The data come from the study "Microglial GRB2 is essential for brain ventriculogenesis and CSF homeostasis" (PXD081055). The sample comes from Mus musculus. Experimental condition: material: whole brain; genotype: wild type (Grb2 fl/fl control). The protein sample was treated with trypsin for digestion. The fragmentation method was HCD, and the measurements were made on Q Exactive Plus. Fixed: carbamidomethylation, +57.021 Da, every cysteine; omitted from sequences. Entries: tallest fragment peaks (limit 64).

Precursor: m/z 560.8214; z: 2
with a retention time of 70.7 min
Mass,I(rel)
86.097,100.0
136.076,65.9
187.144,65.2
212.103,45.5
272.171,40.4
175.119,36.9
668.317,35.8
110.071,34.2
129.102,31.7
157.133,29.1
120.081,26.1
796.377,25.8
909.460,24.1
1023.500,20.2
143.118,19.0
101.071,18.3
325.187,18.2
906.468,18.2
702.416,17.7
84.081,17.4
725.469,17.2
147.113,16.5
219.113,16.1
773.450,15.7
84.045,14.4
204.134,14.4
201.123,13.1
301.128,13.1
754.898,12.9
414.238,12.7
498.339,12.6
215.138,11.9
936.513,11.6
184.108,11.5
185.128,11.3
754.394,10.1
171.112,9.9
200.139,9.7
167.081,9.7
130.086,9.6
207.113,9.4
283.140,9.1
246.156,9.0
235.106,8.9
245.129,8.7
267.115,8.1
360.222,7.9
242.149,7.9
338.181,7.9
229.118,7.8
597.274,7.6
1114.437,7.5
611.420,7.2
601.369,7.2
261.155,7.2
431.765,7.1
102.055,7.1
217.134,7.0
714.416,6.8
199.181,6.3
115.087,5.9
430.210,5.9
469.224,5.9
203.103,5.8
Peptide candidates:
- ALYATLQAAAK (0.99)
Modifications: none
Intensity explained: 35%
Protein: PNMA family member 8B (Pnma8b, G3X9N3)
Location: 217-227
Measured neutral mass: 1119.628 Da
Assignments:
immonium L/I	86.097
immonium Y	136.076
y1-H2O	129.102
a2	157.133
immonium Q	101.071
y7	702.416
immonium K-NH3	84.081
y1	147.113
y8	773.450
immonium Q-NH3	84.045
y2-NH3	201.123
y9	936.513
b2	185.128
y2-H2O	200.139
y1-NH3	130.086
y4	360.222
y6	601.369